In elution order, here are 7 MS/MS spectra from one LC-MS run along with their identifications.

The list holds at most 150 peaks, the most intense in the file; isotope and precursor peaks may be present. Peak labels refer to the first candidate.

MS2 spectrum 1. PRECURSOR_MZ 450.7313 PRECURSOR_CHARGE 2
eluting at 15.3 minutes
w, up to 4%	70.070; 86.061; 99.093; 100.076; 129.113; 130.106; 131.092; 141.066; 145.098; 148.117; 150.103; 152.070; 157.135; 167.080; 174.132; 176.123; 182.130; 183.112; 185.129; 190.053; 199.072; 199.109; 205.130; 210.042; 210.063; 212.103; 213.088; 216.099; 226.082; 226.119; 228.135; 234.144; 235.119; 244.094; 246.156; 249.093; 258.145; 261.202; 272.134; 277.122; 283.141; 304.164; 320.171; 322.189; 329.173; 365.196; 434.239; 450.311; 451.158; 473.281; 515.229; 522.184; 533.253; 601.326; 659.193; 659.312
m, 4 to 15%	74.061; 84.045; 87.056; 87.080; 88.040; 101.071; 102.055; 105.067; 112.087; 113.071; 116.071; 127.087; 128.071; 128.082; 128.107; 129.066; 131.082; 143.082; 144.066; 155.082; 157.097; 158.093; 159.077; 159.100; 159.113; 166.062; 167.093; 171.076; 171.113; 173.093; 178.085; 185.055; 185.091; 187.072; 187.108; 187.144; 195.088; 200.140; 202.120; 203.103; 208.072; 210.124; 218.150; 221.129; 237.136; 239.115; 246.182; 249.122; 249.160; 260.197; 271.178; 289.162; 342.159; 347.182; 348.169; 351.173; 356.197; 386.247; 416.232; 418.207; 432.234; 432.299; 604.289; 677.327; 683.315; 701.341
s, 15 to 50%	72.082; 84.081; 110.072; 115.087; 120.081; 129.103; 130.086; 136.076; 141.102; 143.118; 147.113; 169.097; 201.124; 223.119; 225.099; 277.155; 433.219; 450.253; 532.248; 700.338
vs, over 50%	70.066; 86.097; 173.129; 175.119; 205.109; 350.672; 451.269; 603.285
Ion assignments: 175.119 [y1 +R]; 289.162 [y2 +N]; 418.207 [y3 +E]; 532.248 [y4 +N]; 603.285 [y5 +A]; 700.338 [y6 +P]; 350.672 [y6^2]; 201.124 [b2 +SI]; 158.093 [y1-NH3]; 272.134 [y2-NH3]; 683.315 [y6-NH3]; 342.159 [y6-NH3^2]; 183.112 [b2-H2O]; 173.129 [a2]; 283.141 [int(PAN)]; 70.066 [immonium P]; 84.045 [immonium E-H2O]; 86.097 [immonium L/I]; 87.056 [immonium N]; 102.055 [immonium E]; 112.087 [immonium R-NH3]; 129.113 [immonium R]; 174.132 [a2+i]; 176.123 [y1+i]; 351.173 [y6^2+i]; 533.253 [y4+i]; 604.289 [y5+i]; 701.341 [y6+i]
Top candidate: SIPANENR (0.99)
Modified residues: none
Precursor error: +2.2 ppm
Protein: Chromatin target of PRMT1 protein C-terminal domain-containing protein (aly-1, Q17561)
Taxon: Caenorhabditis elegans

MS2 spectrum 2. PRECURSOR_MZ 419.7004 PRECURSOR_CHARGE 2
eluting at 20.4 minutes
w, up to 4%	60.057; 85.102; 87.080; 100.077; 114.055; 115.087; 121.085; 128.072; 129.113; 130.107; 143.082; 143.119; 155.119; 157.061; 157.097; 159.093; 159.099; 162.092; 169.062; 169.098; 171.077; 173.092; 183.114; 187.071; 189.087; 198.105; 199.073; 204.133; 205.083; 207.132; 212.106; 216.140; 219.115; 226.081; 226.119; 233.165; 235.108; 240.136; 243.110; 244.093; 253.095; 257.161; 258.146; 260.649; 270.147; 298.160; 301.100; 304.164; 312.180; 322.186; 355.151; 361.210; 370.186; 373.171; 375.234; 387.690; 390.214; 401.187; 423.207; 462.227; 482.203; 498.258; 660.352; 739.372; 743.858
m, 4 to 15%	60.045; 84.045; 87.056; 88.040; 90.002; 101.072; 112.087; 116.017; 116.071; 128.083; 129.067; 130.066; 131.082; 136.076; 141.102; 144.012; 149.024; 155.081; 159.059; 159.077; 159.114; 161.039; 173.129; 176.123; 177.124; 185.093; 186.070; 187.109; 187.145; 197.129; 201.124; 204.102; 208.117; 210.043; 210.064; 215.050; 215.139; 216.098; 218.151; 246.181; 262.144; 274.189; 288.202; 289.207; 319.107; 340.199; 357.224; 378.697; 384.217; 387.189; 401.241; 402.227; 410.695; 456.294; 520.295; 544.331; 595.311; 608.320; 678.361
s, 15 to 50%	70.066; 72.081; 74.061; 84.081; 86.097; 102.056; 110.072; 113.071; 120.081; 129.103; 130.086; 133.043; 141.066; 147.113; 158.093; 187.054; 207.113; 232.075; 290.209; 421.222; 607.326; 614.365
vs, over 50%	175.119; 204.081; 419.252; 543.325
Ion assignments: 175.119 [y1 +R]; 274.189 [y2 +V]; 520.295 [y4 +VM[+15.9949]]; 260.649 [y4^2]; 607.326 [y5 +S]; 304.164 [y5^2]; 678.361 [y6 +A]; 232.075 [b2 +C[+57.0215]A]; 319.107 [b3 +S]; 158.093 [y1-NH3]; 257.161 [y2-NH3]; 357.224 [y3-CH4SO]; 456.294 [y4-CH4SO]; 543.325 [y5-CH4SO]; 614.365 [y6-CH4SO]; 660.352 [y6-H2O]; 301.100 [b3-H2O]; 133.043 [a1]; 204.081 [a2]; 410.695 [precursor-H2O^2]; 240.136 [int(ASV-H2O)]; 258.146 [int(ASV)]; 60.045 [immonium S]; 72.081 [immonium V]; 112.087 [immonium R-NH3]; 129.113 [immonium R]; 176.123 [y1+i]; 205.083 [a2+i]; 544.331 [y5-CH4SO+i]
Top candidate: C[+57.0215]ASVM[+15.9949]VR (0.98)
Modified residues: carbamidomethylation on C1 and oxidation on M5
Precursor error: +3.0 ppm
Protein: Small ribosomal subunit protein uS5 (rps-2, P51403)
Taxon: Caenorhabditis elegans

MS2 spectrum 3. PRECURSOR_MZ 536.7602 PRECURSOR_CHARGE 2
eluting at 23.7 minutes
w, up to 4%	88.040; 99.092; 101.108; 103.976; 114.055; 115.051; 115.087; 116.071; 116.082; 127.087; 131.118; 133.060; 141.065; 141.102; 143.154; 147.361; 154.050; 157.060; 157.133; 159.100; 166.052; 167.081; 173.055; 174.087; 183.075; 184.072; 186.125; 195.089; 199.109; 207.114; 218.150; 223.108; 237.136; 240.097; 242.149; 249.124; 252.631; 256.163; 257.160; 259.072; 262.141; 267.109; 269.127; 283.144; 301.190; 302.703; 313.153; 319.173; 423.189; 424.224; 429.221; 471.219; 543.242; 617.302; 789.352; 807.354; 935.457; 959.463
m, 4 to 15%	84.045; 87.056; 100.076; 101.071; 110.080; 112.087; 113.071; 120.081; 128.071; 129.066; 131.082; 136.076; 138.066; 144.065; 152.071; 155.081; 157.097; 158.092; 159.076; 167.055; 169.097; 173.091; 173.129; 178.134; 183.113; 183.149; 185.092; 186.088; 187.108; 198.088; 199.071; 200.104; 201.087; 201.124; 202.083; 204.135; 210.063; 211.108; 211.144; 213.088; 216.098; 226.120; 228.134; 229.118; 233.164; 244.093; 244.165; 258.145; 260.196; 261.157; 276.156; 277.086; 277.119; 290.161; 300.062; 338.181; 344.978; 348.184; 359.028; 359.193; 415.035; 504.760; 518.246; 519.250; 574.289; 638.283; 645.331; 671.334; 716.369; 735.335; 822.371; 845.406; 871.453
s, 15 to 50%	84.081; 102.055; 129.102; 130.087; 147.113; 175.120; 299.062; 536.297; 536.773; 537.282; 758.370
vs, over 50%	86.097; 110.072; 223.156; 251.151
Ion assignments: 147.113 [y1 +K]; 276.156 [y2 +E]; 423.189 [y3 +M[+15.9949]]; 638.283 [y5 +SQ]; 735.335 [y6 +P]; 822.371 [y7 +S]; 935.457 [y8 +L]; 251.151 [b2 +HL]; 338.181 [b3 +S]; 129.102 [y1-H2O]; 130.087 [y1-NH3]; 258.145 [y2-H2O]; 359.193 [y3-CH4SO]; 671.334 [y6-CH4SO]; 758.370 [y7-CH4SO]; 871.453 [y8-CH4SO]; 252.631 [b5-H2O^2]; 223.156 [a2]; 504.760 [precursor-CH4SO^2]; 313.153 [int(PSQ)]; 84.045 [immonium E-H2O]; 84.081 [immonium K-NH3]; 86.097 [immonium L/I]; 101.071 [immonium Q]; 101.108 [immonium K]; 102.055 [immonium E]; 110.072 [immonium H]
Top candidate: HLSPSQM[+15.9949]EK (0.99)
Modified residues: oxidation on M7
Precursor error: +3.7 ppm
Protein: Bifunctional glyoxylate cycle protein (icl-1, Q10663)
Taxon: Caenorhabditis elegans

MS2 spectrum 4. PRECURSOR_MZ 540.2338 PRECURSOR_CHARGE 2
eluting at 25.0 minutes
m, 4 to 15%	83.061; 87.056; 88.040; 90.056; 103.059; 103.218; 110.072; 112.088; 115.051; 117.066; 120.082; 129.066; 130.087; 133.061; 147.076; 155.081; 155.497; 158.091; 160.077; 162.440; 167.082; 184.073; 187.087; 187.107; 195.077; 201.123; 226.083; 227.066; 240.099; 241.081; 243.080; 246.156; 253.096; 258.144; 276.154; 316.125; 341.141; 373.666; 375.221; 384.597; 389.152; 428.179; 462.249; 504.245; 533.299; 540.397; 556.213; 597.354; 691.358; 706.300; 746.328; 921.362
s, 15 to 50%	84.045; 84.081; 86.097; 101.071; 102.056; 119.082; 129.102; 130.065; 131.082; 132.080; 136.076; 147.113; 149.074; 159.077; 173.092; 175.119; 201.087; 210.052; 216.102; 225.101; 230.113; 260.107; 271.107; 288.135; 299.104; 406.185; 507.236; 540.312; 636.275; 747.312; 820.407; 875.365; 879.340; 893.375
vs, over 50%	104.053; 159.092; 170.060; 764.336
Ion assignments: 175.119 [y1 +R]; 246.156 [y2 +A]; 406.185 [y3 +C[+57.0215]]; 507.236 [y4 +T]; 636.275 [y5 +E]; 764.336 [y6 +Q]; 893.375 [y7 +E]; 316.125 [b2 +WE]; 158.091 [y1-NH3]; 746.328 [y6-H2O]; 747.312 [y6-NH3]; 373.666 [y6-H2O^2]; 875.365 [y7-H2O]; 288.135 [a2]; 84.045 [immonium E-H2O]; 101.071 [immonium Q]; 102.056 [immonium E]; 112.088 [immonium R-NH3]; 159.092 [immonium W]; 103.059 [immonium E+i]
Top candidate: WEQETC[+57.0215]AR (0.99)
Modified residues: carbamidomethylation on C6
Precursor error: +2.6 ppm
Protein: Zinc metalloproteinase nas-34 (hch-1, Q21059)
Taxon: Caenorhabditis elegans
Likely also present: MQESAASVEK, charge 2, m/z 540.26; its peaks: 147.113 [y1]; 260.107 [b2]; 276.154 [y2]; 375.221 [y3]; 389.152 [b3]; 691.358 [y7]; 820.407 [y8]

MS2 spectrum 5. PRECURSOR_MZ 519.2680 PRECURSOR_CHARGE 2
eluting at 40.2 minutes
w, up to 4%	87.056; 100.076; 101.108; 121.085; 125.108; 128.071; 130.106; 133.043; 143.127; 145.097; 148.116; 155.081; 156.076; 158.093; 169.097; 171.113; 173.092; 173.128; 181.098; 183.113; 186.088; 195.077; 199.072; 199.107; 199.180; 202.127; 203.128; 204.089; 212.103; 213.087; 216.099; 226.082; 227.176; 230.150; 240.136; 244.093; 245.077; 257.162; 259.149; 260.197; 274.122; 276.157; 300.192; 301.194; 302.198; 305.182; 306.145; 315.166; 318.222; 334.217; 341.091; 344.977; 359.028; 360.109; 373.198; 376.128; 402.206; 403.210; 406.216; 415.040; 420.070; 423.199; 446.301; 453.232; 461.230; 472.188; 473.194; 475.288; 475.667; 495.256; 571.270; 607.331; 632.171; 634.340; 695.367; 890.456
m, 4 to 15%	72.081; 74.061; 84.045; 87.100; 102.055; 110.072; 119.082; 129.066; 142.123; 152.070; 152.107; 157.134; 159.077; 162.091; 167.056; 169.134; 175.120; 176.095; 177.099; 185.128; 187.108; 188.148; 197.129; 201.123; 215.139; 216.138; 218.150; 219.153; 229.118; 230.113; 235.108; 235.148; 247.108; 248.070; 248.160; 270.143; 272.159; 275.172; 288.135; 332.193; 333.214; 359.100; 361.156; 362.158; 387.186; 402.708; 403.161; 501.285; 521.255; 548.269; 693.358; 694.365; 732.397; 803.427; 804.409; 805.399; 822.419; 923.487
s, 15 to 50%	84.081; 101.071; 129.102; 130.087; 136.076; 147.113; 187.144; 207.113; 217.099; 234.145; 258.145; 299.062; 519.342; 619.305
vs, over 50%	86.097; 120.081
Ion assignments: 147.113 [y1 +K]; 275.172 [y2 +Q]; 332.193 [y3 +G]; 548.269 [y5 +SE]; 619.305 [y6 +A]; 803.427 [y8 +AI]; 890.456 [y9 +S]; 235.108 [b2 +FS]; 306.145 [b3 +A]; 129.102 [y1-H2O]; 130.087 [y1-NH3]; 257.162 [y2-H2O]; 258.145 [y2-NH3]; 315.166 [y3-NH3]; 217.099 [b2-H2O]; 288.135 [b3-H2O]; 207.113 [a2]; 272.159 [int(SAI)]; 84.045 [immonium E-H2O]; 84.081 [immonium K-NH3]; 86.097 [immonium L/I]; 101.071 [immonium Q]; 101.108 [immonium K]; 102.055 [immonium E]; 120.081 [immonium F]; 87.100 [immonium L/I+i]; 121.085 [immonium F+i]; 130.106 [y1-H2O+i]; 148.116 [y1+i]; 259.149 [y2-NH3+i]
Top candidate: FSAIASEGQK (0.99)
Modified residues: none
Precursor error: +2.4 ppm
Protein: Vang-like protein (vang-1, H2KY90)
Taxon: Caenorhabditis elegans

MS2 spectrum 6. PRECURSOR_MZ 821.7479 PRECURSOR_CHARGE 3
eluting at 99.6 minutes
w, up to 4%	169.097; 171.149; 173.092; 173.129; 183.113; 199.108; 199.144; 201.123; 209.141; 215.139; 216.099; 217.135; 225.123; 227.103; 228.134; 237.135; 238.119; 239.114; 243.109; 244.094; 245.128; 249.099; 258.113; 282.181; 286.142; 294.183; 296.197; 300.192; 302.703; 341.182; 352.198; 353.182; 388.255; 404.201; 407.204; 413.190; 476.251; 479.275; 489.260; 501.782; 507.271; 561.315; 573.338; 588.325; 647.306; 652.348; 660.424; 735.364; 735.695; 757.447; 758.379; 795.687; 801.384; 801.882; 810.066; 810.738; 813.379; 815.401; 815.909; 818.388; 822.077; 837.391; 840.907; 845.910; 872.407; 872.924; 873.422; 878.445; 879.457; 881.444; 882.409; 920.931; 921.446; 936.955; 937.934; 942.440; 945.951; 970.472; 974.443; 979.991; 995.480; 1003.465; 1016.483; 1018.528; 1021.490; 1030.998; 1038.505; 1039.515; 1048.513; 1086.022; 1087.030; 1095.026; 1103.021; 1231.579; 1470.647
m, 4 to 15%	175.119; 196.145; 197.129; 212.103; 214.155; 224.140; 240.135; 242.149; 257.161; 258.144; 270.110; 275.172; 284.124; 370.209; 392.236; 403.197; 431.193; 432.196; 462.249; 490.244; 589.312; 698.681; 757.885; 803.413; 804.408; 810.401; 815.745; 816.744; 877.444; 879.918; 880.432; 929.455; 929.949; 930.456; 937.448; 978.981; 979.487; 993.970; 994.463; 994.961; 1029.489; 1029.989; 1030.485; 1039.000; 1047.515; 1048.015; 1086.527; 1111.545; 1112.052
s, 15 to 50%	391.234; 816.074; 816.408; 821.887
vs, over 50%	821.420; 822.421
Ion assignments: 275.172 [y2 +QK]; 388.255 [y3 +L]; 573.338 [y5 +NA]; 757.885 [y14^2]; 815.401 [y15^2 +D]; 879.918 [y16^2 +E]; 929.455 [y17^2 +V]; 978.981 [y18^2 +V]; 1047.515 [y19^2 +H]; 698.681 [y19^3]; 1111.545 [y20^2 +Q]; 242.149 [b2 +QL]; 370.209 [b3 +Q]; 507.271 [b4 +H]; 810.401 [b14^2]; 845.910 [b15^2 +A]; 945.951 [b17^2 +AE]; 1038.505 [b19^2 +NA]; 1095.026 [b20^2 +L]; 257.161 [y2-H2O]; 258.144 [y2-NH3]; 942.440 [y9-NH3]; 920.931 [y17-NH3^2]; 970.472 [y18-NH3^2]; 1039.000 [y19-NH3^2]; 1103.021 [y20-NH3^2]; 224.140 [b2-H2O]; 225.123 [b2-NH3]; 352.198 [b3-H2O]; 353.182 [b3-NH3]; 489.260 [b4-H2O]; 490.244 [b4-NH3]; 245.128 [b4-H2O^2]; 588.325 [b5-H2O]; 589.312 [b5-NH3]; 801.384 [b14-H2O^2]; 801.882 [b14-NH3^2]; 837.391 [b15-NH3^2]; 872.924 [b16-NH3^2]; 936.955 [b17-H2O^2]; 937.448 [b17-NH3^2]; 993.970 [b18-H2O^2]; 994.463 [b18-NH3^2]; 1029.489 [b19-H2O^2]; 1029.989 [b19-NH3^2]; 1086.022 [b20-H2O^2]; 214.155 [a2]; 479.275 [a4]; 815.745 [precursor-H2O^3]; 171.149 [int(VV-CO)]; 199.144 [int(VV)]; 209.141 [int(HV-CO)]; 216.099 [int(EN-CO)]; 237.135 [int(HV)]; 244.094 [int(EN)]; 758.379 [y14^2+i]; 815.909 [y15^2+i]; 816.074 [precursor-H2O^3+i]; 816.408 [precursor-H2O^3+2i]; 816.744 [precursor-H2O^3+3i]; 873.422 [b16-NH3^2+i]; 929.949 [y17^2+i]; 930.456 [y17^2+2i]; 979.487 [y18^2+i]; 979.991 [y18^2+2i]; 994.961 [b18-NH3^2+i]; 1030.485 [b19-NH3^2+i]; 1048.015 [y19^2+i]; 1048.513 [y19^2+2i]; 1086.527 [b20-H2O^2+i]; 1087.030 [b20-H2O^2+2i]; 1112.052 [y20^2+i]
Top candidate: QLQHVVEDAQERADAAENALQK (0.99)
Modified residues: none
Precursor error: +2.8 ppm
Protein: MYOsin heavy chain structural genes (myo-5, Q21000)
Taxon: Caenorhabditis elegans

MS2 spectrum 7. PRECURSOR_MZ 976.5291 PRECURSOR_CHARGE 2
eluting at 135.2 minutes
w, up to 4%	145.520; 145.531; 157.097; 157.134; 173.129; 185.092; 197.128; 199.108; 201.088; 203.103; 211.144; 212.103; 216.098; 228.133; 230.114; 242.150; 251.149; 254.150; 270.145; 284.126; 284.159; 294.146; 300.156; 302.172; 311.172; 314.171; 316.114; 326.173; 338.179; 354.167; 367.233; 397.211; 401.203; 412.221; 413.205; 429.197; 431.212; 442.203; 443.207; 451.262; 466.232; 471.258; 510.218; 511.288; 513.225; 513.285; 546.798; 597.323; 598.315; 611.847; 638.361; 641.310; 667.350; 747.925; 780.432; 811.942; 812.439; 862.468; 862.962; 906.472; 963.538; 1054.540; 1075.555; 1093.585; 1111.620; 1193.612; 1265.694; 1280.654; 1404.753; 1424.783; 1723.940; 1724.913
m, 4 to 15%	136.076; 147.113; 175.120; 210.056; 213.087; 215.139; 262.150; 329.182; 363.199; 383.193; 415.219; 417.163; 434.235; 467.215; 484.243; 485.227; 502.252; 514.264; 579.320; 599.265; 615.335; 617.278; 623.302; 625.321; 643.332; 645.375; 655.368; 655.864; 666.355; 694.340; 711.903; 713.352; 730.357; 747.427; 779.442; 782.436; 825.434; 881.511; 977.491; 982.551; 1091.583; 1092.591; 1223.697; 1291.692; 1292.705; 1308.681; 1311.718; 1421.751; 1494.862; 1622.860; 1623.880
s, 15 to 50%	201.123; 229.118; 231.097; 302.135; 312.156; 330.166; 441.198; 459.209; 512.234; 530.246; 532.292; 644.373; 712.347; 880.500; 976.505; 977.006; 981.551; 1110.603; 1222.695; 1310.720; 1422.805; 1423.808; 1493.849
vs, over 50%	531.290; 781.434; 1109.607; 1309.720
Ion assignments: 175.120 [y1 +R]; 262.150 [y2 +S]; 363.199 [y3 +T]; 434.235 [y4 +A]; 531.290 [y5 +P]; 644.373 [y6 +L]; 781.434 [y7 +H]; 880.500 [y8 +V]; 981.551 [y9 +T]; 1109.607 [y10 +Q]; 1222.695 [y11 +I]; 611.847 [y11^2]; 1309.720 [y12 +S]; 655.368 [y12^2]; 1422.805 [y13 +I]; 711.903 [y13^2]; 1493.849 [y14 +A]; 747.427 [y14^2]; 1622.860 [y15 +E]; 811.942 [y15^2]; 1723.940 [y16 +T]; 862.468 [y16^2]; 229.118 [b2 +DL]; 330.166 [b3 +T]; 459.209 [b4 +E]; 530.246 [b5 +A]; 643.332 [b6 +I]; 730.357 [b7 +S]; 1308.681 [b12]; 1421.751 [b13 +L]; 513.285 [y5-H2O]; 514.264 [y5-NH3]; 963.538 [y9-H2O]; 1091.583 [y10-H2O]; 1092.591 [y10-NH3]; 546.798 [y10-NH3^2]; 1291.692 [y12-H2O]; 1292.705 [y12-NH3]; 312.156 [b3-H2O]; 441.198 [b4-H2O]; 512.234 [b5-H2O]; 625.321 [b6-H2O]; 712.347 [b7-H2O]; 825.434 [b8-H2O]; 1054.540 [b10-H2O]; 1404.753 [b13-NH3]; 201.123 [a2]; 302.172 [a3]; 431.212 [a4]; 502.252 [a5]; 615.335 [a6]; 197.128 [int(LT-H2O)]; 201.088 [int(EA)]; 203.103 [int(TE-CO)]; 211.144 [int(LP)]; 212.103 [int(QT-H2O)]; 213.087 [int(TE-H2O)]; 215.139 [int(LT)]; 230.114 [int(QT)]; 231.097 [int(TE)]; 242.150 [int(IQ)]; 251.149 [int(HL)]; 270.145 [int(PAT)]; 284.126 [int(TEA-H2O)]; 302.135 [int(TEA)]; 311.172 [int(SIQ-H2O)]; 314.171 [int(EAI)]; 329.182 [int(SIQ)]; 401.203 [int(EAIS)]; 415.219 [int(LTEA)]; 442.203 [b4-H2O+i]; 532.292 [y5+i]; 645.375 [y6+i]; 655.864 [y12^2+i]; 713.352 [b7-H2O+i]; 747.925 [y14^2+i]; 782.436 [y7+i]; 812.439 [y15^2+i]; 881.511 [y8+i]; 982.551 [y9+i]; 1093.585 [y10-NH3+i]; 1110.603 [y10+i]; 1223.697 [y11+i]; 1310.720 [y12+i]; 1311.718 [y12+2i]; 1423.808 [y13+i]; 1494.862 [y14+i]
Top candidate: DLTEAISIQTVHLPATSR (0.99)
Modified residues: none
Precursor error: +3.2 ppm
Protein: Tetratricopeptide SHNi-TPR domain-containing protein (nasp-2, O17687)
Taxon: Caenorhabditis elegans

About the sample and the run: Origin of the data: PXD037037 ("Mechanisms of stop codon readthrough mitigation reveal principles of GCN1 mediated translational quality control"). The study covers Caenorhabditis elegans and Homo sapiens. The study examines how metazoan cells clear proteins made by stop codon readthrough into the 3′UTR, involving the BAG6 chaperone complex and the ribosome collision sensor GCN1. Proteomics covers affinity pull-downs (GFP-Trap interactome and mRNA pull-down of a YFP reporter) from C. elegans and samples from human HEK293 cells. Proteins were proteolysed with trypsin. Data were collected with HCD fragmentation on Q Exactive HF.